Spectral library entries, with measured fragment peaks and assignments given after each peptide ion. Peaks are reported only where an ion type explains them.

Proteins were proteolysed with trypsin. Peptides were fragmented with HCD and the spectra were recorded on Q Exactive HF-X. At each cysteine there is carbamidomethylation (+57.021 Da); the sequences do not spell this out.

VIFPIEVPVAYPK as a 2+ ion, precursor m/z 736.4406
120.083 46 immonium F
129.104 5 y1-H2O
136.077 5 immonium Y
147.115 6 y1
183.152 45 int. PI-CO
185.168 79 a2
197.131 4 int. VP
211.147 27 int. PI
213.163 100 b2
217.136 13 int. FP-CO
226.158 5 y2-H2O
243.135 5 int. IE
244.169 39 y2
245.132 16 int. FP
268.169 7 int. PVA
340.191 30 int. PIE
358.218 5 int. IFP
360.232 7 b3
407.236 12 y3
431.236 12 int. PVAY
439.262 25 int. PIEV
478.272 8 y4
487.264 6 int. FPIE
556.829 48 y10 2+
630.365 28 y11 2+
674.396 61 y6
773.467 19 y7
902.511 43 y8
1015.596 22 y9
1112.650 49 y10
1259.718 9 y11
Confidence: very strong, 99%

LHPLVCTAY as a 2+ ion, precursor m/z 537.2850
110.073 16 immonium H
136.078 63 immonium Y
182.084 100 y1
251.154 46 b2
253.122 21 y2
310.217 20 int. PLV
461.294 21 b4
560.364 34 b5
803.435 22 b7-H2O
821.448 15 b7
Confidence: very strong, 99%